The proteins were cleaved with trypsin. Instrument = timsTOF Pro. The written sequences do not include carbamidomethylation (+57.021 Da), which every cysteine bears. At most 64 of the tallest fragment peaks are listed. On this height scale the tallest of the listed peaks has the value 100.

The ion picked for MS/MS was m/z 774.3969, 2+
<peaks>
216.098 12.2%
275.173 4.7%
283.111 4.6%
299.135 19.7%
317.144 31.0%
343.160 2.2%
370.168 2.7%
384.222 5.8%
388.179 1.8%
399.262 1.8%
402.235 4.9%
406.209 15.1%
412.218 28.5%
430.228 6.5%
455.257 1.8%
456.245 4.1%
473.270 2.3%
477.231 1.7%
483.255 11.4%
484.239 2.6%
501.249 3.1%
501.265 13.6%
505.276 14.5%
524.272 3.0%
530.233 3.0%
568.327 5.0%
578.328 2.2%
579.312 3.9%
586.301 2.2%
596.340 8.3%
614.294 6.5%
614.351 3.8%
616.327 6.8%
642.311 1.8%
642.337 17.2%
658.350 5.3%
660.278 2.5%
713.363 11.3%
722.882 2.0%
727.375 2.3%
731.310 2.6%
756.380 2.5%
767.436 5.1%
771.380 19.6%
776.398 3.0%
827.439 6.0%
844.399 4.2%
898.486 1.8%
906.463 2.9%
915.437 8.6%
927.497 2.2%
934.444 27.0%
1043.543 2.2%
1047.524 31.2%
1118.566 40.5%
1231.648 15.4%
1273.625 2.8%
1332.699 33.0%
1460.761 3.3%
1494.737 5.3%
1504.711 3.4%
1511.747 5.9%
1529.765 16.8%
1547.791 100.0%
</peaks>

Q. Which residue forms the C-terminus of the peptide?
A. Lysine [K].

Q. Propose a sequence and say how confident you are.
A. SQTIALYEHVMAGK - secure

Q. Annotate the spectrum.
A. y3 275.173, y4 406.209, y5 505.276, y6 642.337, y7 771.380, y8 934.444, y9 1047.524, y9++ 524.272, y10 1118.566, y11 1231.648, y11++ 616.327, y12 1332.699, y13 1460.761, b2 216.098, b3 317.144, b4 430.228, b5 501.265, b6 614.351, b8 906.463, b11 1273.625, b3-H2O 299.135, b4-H2O 412.218, b5-H2O 483.255, b5-NH3 484.239, b6-H2O 596.340, a4 402.235, a5 473.270, prec 1547.791, internal TIAL 399.262, internal ALYE 477.231

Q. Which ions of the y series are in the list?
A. y3, y4, y5, y6, y7, y8, y9, y10, y11, y12 and y13.

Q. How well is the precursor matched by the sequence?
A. m/z (calc) = 774.3980; error = -1.4 ppm.